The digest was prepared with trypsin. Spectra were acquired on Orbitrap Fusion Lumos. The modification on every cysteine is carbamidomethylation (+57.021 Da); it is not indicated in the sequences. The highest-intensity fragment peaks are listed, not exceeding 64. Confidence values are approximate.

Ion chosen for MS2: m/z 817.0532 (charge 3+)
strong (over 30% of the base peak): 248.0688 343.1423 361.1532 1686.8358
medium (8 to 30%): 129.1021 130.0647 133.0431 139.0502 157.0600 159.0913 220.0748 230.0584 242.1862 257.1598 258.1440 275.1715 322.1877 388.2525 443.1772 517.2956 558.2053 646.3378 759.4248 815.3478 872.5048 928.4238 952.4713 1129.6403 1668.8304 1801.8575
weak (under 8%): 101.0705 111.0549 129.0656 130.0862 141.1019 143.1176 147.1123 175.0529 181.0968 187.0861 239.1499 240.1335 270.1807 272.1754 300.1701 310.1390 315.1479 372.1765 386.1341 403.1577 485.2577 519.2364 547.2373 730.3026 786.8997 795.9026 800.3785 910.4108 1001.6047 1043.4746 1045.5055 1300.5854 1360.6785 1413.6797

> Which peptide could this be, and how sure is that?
{"CSLWTDPTEDDEKLIEEIQK": 0.99}

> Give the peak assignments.
101.0705 is imm Q, 129.1021 is y1-H2O, 130.0862 is y1-NH3, 133.0431 is a1, 147.1123 is y1, 159.0913 is imm W, 220.0748 is a2, 230.0584 is b2-H2O, 242.1862 is internal KL, 248.0688 is b2, 257.1598 is y2-H2O, 258.1440 is y2-NH3, 272.1754 is internal LW-CO, 275.1715 is y2, 300.1701 is internal LW, 343.1423 is b3-H2O, 361.1532 is b3, 372.1765 is internal IEE, 388.2525 is y3, 403.1577 is internal WTD, 443.1772 is internal DPTE, 485.2577 is internal LIEE, 517.2956 is y4, 558.2053 is internal PTEDD, 646.3378 is y5, 759.4248 is y6, 872.5048 is y7, 1129.6403 is y9, 1668.8304 is y14-H2O, 1686.8358 is y14, 1801.8575 is y15

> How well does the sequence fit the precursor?
theoretical_mz=817.0528; error=+0.5 ppm.

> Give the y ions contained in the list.
y1, y2, y3, y4, y5, y6, y7, y9, y14 and y15.

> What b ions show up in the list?
b2 and b3.